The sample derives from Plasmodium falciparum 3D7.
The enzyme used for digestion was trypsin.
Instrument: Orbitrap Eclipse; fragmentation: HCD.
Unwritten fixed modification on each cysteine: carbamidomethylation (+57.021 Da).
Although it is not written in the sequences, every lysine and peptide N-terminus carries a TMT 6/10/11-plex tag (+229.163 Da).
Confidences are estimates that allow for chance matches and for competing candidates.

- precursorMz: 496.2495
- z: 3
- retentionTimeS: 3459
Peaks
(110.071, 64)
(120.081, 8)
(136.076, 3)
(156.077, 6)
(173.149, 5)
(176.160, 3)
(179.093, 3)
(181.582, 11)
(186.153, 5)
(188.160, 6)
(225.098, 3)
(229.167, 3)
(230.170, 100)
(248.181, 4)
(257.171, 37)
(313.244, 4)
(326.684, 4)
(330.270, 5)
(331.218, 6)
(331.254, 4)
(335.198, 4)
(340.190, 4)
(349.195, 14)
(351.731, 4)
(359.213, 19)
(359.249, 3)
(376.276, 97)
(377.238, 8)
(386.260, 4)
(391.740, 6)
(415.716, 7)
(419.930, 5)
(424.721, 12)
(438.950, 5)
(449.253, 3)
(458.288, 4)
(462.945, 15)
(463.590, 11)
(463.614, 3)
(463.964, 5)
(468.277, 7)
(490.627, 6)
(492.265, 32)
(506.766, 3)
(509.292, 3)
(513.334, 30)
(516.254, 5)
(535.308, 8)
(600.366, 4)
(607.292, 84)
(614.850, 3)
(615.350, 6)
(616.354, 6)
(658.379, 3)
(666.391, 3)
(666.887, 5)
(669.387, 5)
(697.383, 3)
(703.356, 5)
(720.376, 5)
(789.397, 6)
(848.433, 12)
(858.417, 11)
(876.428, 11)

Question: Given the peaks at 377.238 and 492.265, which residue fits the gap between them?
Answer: Difference 115.027, in line with aspartate (D) (residue mass 115.027).

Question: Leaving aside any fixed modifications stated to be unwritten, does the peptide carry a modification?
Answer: Yes, this peptide carries phosphorylation on S5.

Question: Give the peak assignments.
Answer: y(1) +K at 376.276, y(2) +H at 513.334, y(2)^2+ at 257.171, y(3) +S at 600.366, b(1) +F at 377.238, b(2) +D at 492.265, b(3) +D at 607.292, b(4) +L at 720.376, y(1)-NH3 at 359.249, y(4)-H3PO4 at 669.387, y(4)-H3PO4^2+ at 335.198, y(5)-H3PO4^2+ at 391.740, y(6)-H3PO4^2+ at 449.253, y(7)-H3PO4^2+ at 506.766, b(5)-H3PO4 at 789.397, b(6)-H3PO4 at 876.428, prec-H3PO4^3+ at 463.590, SH internal at 225.098, imm H at 110.071, imm F at 120.081, intact tag at 230.170

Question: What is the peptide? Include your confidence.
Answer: FDDLS[+79.9663]SHK [very strong]

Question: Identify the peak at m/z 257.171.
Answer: What appears at m/z 257.171 is y(2)^2+, namely the last 2 residues (HK), charge 2+.

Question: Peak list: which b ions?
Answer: b1, b2, b3 and b4.